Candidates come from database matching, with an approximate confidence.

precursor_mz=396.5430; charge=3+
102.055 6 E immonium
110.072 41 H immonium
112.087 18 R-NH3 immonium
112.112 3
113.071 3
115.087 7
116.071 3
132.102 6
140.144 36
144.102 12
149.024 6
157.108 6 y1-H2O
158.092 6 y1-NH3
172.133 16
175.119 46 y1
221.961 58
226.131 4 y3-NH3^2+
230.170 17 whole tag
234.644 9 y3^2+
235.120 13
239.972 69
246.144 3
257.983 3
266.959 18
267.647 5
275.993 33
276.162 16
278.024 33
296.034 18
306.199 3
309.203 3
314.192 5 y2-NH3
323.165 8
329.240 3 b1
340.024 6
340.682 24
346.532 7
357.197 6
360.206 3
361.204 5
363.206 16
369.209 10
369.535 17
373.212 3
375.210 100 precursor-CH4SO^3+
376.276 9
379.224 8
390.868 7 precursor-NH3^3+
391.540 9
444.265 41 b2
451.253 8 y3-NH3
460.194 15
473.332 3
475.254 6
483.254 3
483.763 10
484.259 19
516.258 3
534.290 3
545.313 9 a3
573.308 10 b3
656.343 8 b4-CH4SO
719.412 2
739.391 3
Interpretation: [+229.1629]-VDEM[+15.9949]HRR (98%)
Modified residues: a TMT 6/10/11-plex tag on the N-terminus and oxidation on M4; Intensity explained: 38%; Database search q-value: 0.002; From protein: Hydroxymethylglutaryl-CoA synthase, mitochondrial (Hmgcs2, P54869); Position in protein: 495-501; Measured neutral mass: 1186.607 Da

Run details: organism=Mus musculus. Proteins were digested with trypsin. How were the spectra acquired? On Q Exactive Plus, using HCD.